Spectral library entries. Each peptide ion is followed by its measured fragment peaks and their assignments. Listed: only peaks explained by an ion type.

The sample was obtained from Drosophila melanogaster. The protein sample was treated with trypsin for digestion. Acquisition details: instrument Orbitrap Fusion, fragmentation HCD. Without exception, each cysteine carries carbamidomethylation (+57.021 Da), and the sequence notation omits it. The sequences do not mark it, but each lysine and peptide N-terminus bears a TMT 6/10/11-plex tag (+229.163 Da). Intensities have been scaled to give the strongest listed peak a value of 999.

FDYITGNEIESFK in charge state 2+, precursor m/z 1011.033
<pre>
[230.169, 999] "intact tag"
[492.265, 558] "b2"
[376.275, 472] "y1"
[655.329, 299] "b3"
[610.375, 190] "y3"
[740.419, 152] "a4"
[739.418, 148] "y4"
[1170.571, 141] "b8+i"
[768.411, 138] "b4"
[523.344, 117] "y2"
[1169.565, 106] "b8"
[627.334, 103] "y9^2"
[377.238, 95] "b1"
[1002.527, 92] "parent-NH3^2"
[869.460, 84] "b5"
[1153.611, 81] "y8+i"
[349.244, 77] "a1"
[136.075, 71] "Imm-Y"
[1152.608, 69] "y8"
[1253.653, 67] "y9"
[1040.520, 62] "b7"
[120.081, 58] "Imm-F"
[853.502, 54] "y5+i"
[852.503, 53] "y5"
</pre>
How sure: firm, 99%

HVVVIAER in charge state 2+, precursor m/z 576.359
<pre>
[230.170, 999] "intact tag"
[175.119, 912] "y1"
[565.366, 613] "b3"
[367.228, 586] "b1"
[664.434, 538] "b4"
[785.487, 484] "y7"
[466.297, 447] "b2"
[686.419, 347] "y6"
[777.517, 217] "b5"
[339.234, 212] "a1"
[110.071, 166] "Imm-H"
[587.349, 164] "y5"
[158.092, 153] "y1-NH3"
[358.172, 151] "y3-NH3"
[199.144, 130] "int(VV)"
[332.721, 123] "b4^2"
[848.558, 111] "b6"
[298.212, 91] "int(VVV)"
[488.282, 85] "y4"
[375.198, 82] "y3"
[201.086, 82] "int(AE)"
[287.134, 74] "y2-NH3"
[438.302, 69] "a2"
[112.087, 57] "Imm-R-NH3"
[471.255, 56] "y4-NH3"
[636.439, 49] "a4"
[171.149, 38] "int(VV-CO)"
[173.092, 37] "int(AE-CO)"
</pre>
How sure: firm, 99%